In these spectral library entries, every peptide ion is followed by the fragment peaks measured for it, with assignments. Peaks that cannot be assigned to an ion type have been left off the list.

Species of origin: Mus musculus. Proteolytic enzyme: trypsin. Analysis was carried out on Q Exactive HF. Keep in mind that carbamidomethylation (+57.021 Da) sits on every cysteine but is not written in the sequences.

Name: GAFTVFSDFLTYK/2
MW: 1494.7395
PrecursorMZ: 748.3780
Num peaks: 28
101.072 3 a2
120.081 100 immonium F
129.066 2 b2
129.102 9 y1-18
130.087 3 y1-17
136.076 12 immonium Y
147.113 15 y1
173.129 14 internal TV-28
183.114 4 internal TV-18
201.124 6 internal TV
215.140 2 internal LT
221.129 9 internal FT-28
231.114 28 internal FT-18
233.165 3 internal FL-28
249.123 8 internal FT
261.161 2 internal FL
276.134 8 b3
310.176 14 y2
332.124 2 internal FSD-18
350.133 16 internal FSD
359.172 25 b4-18
377.182 4 b4
411.226 15 y3
458.244 3 b5-18
463.221 3 internal SDFL
671.374 4 y5
873.432 4 y7
1020.504 21 y8
Match probability: 99%